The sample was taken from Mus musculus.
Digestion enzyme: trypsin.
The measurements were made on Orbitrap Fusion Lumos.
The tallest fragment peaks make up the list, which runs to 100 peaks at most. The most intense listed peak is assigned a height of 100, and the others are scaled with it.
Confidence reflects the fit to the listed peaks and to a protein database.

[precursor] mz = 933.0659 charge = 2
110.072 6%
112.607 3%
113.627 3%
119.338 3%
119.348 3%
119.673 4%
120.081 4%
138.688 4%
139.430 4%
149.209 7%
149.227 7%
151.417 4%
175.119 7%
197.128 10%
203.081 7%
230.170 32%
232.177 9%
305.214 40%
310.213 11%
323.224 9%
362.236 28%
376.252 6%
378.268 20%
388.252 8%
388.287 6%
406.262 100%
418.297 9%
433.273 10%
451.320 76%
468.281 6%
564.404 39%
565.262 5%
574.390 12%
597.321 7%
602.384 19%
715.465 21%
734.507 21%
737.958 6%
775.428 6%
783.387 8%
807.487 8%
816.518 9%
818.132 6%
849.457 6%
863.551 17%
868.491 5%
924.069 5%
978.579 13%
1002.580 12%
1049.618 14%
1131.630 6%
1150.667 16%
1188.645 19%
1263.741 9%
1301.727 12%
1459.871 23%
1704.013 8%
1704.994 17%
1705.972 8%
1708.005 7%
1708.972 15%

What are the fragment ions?
197.128 (int PV); 305.214 (intact tag); 310.213 (int PVL); 378.268 (a1); 406.262 (b1); 451.320 (y1); 564.404 (y2); 574.390 (a3); 597.321 (int PVLTAD); 602.384 (b3); 715.465 (b4); 734.507 (y4); 816.518 (b5); 863.551 (y5); 924.069 (prec-H2O++); 978.579 (y6); 1002.580 (b7); 1049.618 (y7); 1131.630 (b8); 1150.667 (y8); 1188.645 (b9); 1263.741 (y9); 1301.727 (b10); 1459.871 (y11)

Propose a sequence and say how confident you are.
[TMTpro]-TPVLTADEGILK[TMTpro] [secure, 99%]